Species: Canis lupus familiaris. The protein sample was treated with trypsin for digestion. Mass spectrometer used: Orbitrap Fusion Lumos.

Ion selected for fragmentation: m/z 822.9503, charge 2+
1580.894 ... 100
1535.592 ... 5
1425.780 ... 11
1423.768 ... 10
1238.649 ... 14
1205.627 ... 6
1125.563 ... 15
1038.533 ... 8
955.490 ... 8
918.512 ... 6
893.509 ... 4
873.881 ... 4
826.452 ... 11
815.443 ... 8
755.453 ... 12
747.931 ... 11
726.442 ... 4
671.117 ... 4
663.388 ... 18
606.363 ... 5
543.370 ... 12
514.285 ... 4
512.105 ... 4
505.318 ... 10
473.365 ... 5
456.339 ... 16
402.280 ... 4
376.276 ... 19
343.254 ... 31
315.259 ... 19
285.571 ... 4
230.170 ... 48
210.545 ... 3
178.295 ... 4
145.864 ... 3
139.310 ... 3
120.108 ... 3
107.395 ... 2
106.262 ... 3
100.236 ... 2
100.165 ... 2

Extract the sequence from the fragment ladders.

A precursor at m/z 822.9503 with charge 2+ means a neutral mass of 1643.886 Da.

y series read C-terminus first; origin at water plus a proton (19.018):
y1 376.276: +357.258 = K(+229.16)
y2 505.318: +129.042 = E
y3 606.363: +101.045 = T
y4 663.388: +57.025 = G
y5 826.452: +163.064 = Y
y6 955.490: +129.038 = E
End of the y ladder to MH+: 689.40 = an open gap

b series, read from the N-terminus, beginning at a proton (1.007):
b1 343.254: +342.247 = L/I with the terminal +229.16
b2 456.339: +113.085 = L/I
b3 543.370: +87.031 = S

Between the cleavages of b 543.370 and y 955.490, by the precursor mass: 147.04 = M(+15.99)

With a calculated mass of 1643.885 Da, [+229.1629]-LISM[+15.9949]EYGTEK[+229.1629] is the matched peptide. The ladders do not distinguish L from I.

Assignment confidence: 0.99
Labelled peaks: 230.17 is whole tag, 315.26 is a1, 343.25 is b1, 376.28 is y1, 456.34 is b2, 505.32 is y2, 543.37 is b3, 606.36 is y3, 663.39 is y4, 755.45 is b5-CH4SO, 826.45 is y5, 918.51 is b6-CH4SO, 955.49 is y6, 1038.53 is y7-CH4SO, 1125.56 is y8-CH4SO, 1205.63 is b9-CH4SO, 1238.65 is y9-CH4SO